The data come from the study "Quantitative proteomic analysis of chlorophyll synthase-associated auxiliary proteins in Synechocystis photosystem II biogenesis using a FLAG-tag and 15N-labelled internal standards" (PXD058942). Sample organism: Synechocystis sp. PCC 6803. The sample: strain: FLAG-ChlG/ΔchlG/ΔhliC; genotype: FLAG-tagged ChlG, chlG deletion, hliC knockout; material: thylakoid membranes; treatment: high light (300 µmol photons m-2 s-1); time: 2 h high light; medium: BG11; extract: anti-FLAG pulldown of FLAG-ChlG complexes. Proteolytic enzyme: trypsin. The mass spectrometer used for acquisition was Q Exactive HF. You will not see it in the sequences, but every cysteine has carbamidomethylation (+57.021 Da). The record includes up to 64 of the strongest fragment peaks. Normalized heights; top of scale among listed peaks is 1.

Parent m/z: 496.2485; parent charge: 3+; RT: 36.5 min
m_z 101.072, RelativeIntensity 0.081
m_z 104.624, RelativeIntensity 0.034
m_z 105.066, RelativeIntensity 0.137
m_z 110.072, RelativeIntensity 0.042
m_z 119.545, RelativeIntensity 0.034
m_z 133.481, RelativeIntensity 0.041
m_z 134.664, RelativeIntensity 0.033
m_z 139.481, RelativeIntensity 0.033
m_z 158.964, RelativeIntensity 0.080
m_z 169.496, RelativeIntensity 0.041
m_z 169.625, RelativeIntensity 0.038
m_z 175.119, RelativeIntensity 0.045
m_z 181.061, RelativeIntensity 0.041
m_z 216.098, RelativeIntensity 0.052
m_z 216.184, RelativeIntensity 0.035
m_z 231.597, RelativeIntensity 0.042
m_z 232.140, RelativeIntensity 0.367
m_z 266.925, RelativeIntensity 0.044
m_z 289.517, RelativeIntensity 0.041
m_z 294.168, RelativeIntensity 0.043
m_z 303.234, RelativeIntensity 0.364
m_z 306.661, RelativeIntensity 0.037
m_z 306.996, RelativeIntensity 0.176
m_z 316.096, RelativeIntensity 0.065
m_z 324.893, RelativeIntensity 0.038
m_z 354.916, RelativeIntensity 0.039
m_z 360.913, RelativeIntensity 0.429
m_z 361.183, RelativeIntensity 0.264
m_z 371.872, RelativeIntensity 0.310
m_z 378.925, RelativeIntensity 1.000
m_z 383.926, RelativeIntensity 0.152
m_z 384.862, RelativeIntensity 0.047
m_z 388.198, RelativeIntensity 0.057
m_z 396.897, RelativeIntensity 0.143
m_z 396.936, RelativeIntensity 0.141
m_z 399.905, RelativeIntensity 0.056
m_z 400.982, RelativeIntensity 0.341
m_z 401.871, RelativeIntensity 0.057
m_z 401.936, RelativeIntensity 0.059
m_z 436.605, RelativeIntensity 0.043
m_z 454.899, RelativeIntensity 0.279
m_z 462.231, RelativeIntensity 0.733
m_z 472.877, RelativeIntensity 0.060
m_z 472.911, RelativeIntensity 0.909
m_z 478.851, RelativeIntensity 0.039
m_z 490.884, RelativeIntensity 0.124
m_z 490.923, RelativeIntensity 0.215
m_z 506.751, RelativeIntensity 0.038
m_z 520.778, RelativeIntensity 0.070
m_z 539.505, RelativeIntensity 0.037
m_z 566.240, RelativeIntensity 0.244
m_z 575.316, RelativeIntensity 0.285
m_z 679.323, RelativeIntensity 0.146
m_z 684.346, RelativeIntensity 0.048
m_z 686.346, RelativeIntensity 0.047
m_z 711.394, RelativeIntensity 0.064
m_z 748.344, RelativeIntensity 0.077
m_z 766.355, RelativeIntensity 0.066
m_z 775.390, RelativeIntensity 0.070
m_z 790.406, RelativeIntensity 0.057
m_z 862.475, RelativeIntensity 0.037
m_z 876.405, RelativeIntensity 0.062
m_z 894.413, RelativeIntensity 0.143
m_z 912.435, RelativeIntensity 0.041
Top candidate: EGM(ox)IHISQLTEGR
Confidence: confident, 99%
Modifications: oxidation on M3; Theoretical neutral mass: 1485.7246 Da; Intensity explained: 30%; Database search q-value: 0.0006; Order not fixed by the main ion series: E1-I4, H5-I6, S7-Q8
Fragment annotation: {"101.072": "imm. Q", "110.072": "imm. H", "175.119": "y1+", "232.140": "y2+", "316.096": "b3-H2O+", "361.183": "y3+", "462.231": "y4+", "520.778": "y9++", "566.240": "b5-H2O+", "575.316": "y5+", "679.323": "b6-H2O+", "686.346": "y6-NH3+", "766.355": "b7-H2O+", "790.406": "y7+", "894.413": "b8-H2O+", "912.435": "b8+"}